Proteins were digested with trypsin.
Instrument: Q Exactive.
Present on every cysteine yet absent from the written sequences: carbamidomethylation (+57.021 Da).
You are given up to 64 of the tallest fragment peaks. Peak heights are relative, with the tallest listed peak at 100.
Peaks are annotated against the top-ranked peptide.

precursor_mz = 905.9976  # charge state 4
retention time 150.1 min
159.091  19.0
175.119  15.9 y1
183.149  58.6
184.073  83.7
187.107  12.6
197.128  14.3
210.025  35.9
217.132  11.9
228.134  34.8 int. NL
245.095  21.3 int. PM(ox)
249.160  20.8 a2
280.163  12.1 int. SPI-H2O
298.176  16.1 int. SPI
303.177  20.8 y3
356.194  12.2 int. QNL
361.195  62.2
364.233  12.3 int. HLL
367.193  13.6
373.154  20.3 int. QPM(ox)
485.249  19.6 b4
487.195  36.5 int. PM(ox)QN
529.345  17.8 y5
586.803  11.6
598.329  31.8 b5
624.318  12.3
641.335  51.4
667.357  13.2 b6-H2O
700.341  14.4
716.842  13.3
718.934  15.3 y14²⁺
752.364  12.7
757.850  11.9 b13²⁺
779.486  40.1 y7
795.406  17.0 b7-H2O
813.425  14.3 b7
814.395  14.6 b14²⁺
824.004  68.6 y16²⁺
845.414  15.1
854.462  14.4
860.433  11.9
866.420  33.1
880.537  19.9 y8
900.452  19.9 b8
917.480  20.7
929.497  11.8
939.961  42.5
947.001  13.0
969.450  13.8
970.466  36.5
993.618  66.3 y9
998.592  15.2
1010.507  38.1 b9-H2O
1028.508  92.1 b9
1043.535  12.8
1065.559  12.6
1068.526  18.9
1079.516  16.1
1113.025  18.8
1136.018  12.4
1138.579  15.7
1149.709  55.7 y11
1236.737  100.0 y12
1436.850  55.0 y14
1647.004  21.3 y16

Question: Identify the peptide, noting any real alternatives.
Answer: LYAHLSQSQPM(ox)QNLLFSPISISGVLTHLLLGAR, 95%

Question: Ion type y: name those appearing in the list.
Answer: y1, y3, y5, y7, y8, y9, y11, y12, y14 and y16.

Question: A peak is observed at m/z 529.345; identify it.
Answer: The signal at m/z 529.345 corresponds to y5, namely the last 5 residues (LLGAR), charge 1+.